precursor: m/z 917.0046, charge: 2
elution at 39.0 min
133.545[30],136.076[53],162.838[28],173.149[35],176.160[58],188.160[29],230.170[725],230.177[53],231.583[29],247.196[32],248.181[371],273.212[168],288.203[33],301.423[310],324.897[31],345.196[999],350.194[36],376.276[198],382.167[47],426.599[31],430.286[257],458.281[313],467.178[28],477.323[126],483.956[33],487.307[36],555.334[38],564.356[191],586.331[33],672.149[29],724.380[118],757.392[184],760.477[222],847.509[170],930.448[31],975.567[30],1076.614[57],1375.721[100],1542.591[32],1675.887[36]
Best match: [TMT6plex]-DIPSDTQSPVSTK[TMT6plex]
Estimated confidence: firm, 99%
Modifications: a TMT 6/10/11-plex tag on the N-terminus and a TMT 6/10/11-plex tag on K13
Calculated monoisotopic mass: 1831.9933 Da
Precursor error: +0.7 ppm
Matched intensity: 67%
Protein: Myb-binding protein 1A (Mybbp1a, Q7TPV4)
Precursor neutral mass: 1831.995 Da
Order not fixed by the main ion series: S4-D5, P9-V10
Ions assigned:
133.545[30] unassigned,136.076[53] unassigned,162.838[28] unassigned,173.149[35] unassigned,176.160[58] unassigned,188.160[29] unassigned,230.170[725] whole tag,230.177[53] unassigned,231.583[29] unassigned,247.196[32] unassigned,248.181[371] unassigned,273.212[168] unassigned,288.203[33] unassigned,301.423[310] unassigned,324.897[31] unassigned,345.196[999] b1,350.194[36] unassigned,376.276[198] y1,382.167[47] unassigned,426.599[31] unassigned,430.286[257] a2,458.281[313] b2,467.178[28] unassigned,477.323[126] y2,483.956[33] unassigned,487.307[36] unassigned,555.334[38] b3,564.356[191] y3,586.331[33] unassigned,672.149[29] unassigned,724.380[118] unassigned,757.392[184] b5,760.477[222] y5,847.509[170] y6,930.448[31] unassigned,975.567[30] y7,1076.614[57] y8,1375.721[100] y11,1542.591[32] unassigned,1675.887[36] unassigned

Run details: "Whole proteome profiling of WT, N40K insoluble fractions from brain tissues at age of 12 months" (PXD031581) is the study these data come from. The sample was prepared from Mus musculus. The sample: run type: fraction series; material: hippocampus; time: 12 months of age; extract: RIPA-insoluble fraction (8 M urea, 2% SDS); tmt mix: wild type and N40K transgenic; fraction: 33. The protease here was trypsin. Fragmentation was carried out by HCD, with Q Exactive HF as the instrument.